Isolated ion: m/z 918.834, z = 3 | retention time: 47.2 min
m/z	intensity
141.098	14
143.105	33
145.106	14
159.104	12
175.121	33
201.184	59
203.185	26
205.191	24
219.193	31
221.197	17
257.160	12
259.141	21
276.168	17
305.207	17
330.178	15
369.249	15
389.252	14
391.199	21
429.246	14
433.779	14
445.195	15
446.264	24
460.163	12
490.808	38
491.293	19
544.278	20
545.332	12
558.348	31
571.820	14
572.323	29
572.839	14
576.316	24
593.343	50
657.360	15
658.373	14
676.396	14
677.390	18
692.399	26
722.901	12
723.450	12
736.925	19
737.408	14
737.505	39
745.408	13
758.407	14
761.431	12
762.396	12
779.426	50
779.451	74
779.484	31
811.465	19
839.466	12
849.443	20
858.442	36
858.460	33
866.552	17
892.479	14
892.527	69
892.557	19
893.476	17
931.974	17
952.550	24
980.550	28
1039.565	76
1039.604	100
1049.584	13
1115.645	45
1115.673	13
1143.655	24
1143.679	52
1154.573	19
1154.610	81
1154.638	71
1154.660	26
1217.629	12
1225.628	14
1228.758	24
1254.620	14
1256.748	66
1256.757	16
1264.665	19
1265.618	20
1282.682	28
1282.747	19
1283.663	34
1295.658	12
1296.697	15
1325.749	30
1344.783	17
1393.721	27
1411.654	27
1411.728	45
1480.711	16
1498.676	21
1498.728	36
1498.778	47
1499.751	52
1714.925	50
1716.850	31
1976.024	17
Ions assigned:
175.12  y1
259.14  y2-NH3
276.17  y2
389.25  y3
391.20  int NYL
429.25  y4-NH3
433.78  b2 2+
446.26  y4
490.81  b3 2+
576.32  y5-NH3
593.34  y5
692.40  y6
736.93  b7 2+
737.51  b1
761.43  y7-H2O
779.45  y7
849.44  b9-H2O 2+
858.46  b9 2+
866.55  b2
892.53  y8
931.97  b10 2+
1039.60  y9
1115.67  a4
1143.66  b4
1154.61  y10
1228.76  a5
1256.75  b5
1264.67  y11-H2O
1282.68  y11
1325.75  b6-H2O
1393.72  y12-H2O
1411.73  y12
1498.78  y13
1976.02  b11
What it could be:
1. [+304.2054]-K[+304.2054]ENYLSEQDFISVFGITR (prob. 99%)
Modifications: an iTRAQ 8-plex tag on the N-terminus and an iTRAQ 8-plex tag on K1; Molecular formula: C111[13C]14H196N30[15N]2O37; Theoretical neutral mass: 2753.4850 Da; Species: Felis catus; Precursor neutral mass: 2753.480 Da

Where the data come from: Taxonomy: Felis catus. The sample: time: 7 days post-infection. Protein digestion was performed with trypsin. The data come from TripleTOF 5600.